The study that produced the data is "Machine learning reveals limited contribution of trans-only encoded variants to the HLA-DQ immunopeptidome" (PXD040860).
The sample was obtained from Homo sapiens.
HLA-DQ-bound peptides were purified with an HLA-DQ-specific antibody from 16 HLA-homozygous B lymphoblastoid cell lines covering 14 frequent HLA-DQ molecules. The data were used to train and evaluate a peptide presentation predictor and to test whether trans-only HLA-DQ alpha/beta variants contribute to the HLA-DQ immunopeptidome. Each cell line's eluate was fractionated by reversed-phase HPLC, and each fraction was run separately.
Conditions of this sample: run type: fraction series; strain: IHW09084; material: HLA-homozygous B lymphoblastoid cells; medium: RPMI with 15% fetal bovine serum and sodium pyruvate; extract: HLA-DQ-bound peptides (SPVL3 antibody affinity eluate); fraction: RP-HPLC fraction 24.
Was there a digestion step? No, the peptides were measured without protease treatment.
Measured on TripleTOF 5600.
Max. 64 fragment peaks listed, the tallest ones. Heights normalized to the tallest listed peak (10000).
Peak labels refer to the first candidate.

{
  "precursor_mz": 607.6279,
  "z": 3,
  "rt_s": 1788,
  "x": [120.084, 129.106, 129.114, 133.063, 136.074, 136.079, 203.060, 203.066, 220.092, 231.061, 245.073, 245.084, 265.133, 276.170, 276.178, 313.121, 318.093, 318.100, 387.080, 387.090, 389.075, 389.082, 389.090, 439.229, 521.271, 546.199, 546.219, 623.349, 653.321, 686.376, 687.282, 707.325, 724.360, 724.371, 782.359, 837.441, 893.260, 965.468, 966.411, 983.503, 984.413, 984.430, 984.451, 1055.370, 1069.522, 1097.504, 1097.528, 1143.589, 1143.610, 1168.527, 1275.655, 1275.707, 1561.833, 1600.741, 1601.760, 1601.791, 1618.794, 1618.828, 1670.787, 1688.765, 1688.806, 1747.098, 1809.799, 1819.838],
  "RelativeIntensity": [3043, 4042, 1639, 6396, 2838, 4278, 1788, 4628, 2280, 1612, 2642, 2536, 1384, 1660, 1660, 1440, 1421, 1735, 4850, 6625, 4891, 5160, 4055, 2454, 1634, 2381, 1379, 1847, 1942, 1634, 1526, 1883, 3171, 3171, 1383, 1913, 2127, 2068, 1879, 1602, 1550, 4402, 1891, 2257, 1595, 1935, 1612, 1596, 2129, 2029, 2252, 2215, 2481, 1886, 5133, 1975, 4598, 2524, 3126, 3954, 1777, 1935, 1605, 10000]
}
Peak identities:
y1 133.063
immonium Y 136.074
b2 203.066
y2 220.092
b3 318.093
internal FKY 439.229
b5 546.199
y6 653.321
y7-NH3 707.325
y7 724.360
y8 837.441
b8-H2O 966.411
b8 984.430
a9 1069.522
b9 1097.504
y11 1275.655
b14 1601.791
y14 1618.828
b15-H2O 1670.787
b15 1688.806
Suggested sequence: SDDEVFKYLAKAYASN
Reliability: 99%
Competing matches: -
Formula: C82H121N19O28 | Theoretical neutral mass: 1819.8628 Da | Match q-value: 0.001 | Organism: Homo sapiens